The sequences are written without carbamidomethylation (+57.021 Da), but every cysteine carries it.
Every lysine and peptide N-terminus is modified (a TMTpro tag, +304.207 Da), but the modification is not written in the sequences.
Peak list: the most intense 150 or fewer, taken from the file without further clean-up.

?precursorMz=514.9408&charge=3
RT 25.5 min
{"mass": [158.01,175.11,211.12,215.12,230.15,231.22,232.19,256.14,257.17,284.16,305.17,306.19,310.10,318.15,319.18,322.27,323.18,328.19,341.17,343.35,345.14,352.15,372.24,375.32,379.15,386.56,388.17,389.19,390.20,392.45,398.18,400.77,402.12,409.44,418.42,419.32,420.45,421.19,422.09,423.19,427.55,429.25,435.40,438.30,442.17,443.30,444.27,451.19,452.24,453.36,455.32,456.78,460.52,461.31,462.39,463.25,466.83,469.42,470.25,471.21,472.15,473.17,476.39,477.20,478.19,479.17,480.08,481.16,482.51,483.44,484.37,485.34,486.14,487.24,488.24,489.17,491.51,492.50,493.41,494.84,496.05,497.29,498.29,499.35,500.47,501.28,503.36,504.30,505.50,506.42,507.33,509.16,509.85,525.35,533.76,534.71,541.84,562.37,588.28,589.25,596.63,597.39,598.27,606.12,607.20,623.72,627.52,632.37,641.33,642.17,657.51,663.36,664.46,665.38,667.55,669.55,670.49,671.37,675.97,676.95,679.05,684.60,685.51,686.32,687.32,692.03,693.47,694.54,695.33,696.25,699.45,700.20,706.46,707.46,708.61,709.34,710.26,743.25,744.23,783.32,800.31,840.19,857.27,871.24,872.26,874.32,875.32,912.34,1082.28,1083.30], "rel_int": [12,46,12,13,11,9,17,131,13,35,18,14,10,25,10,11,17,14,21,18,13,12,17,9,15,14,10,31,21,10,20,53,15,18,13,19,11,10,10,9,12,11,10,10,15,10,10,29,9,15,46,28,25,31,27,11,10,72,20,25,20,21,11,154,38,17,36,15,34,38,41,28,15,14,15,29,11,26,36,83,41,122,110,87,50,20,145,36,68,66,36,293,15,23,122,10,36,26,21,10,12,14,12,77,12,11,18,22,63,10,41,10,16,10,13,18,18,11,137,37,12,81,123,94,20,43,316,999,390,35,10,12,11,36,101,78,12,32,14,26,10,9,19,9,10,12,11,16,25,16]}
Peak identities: p-H2O^3 (509.16) | y5 (477.20) | b11-H2O^2 (675.97) | b7^2 (533.76) | b11^2 (684.60) | b6^2 (469.42) | b10^2 (641.33) | y1 (175.11) | y5 13C (478.19) | y11^2 (541.84) | y7 (743.25) | b1 (461.31) | b8^2 (562.37) | b5-NH3 (783.32) | y11 (1082.28) | y11 13C (1083.30) | y7 13C (744.23)
Putative peptide: RPGANHEGSASR
Est. probability: 99%
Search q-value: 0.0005
Neutral mass: 1541.801 Da
Residues the ladder does not order: P2-N5, S9-A10

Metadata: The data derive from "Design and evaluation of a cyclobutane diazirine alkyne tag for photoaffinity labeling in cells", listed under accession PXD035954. Biological source: Homo sapiens. Enzyme used for proteolysis: trypsin. Mass spectrometer Orbitrap Fusion Lumos, fragmentation CID. Fragment tolerance: 0.5 m/z.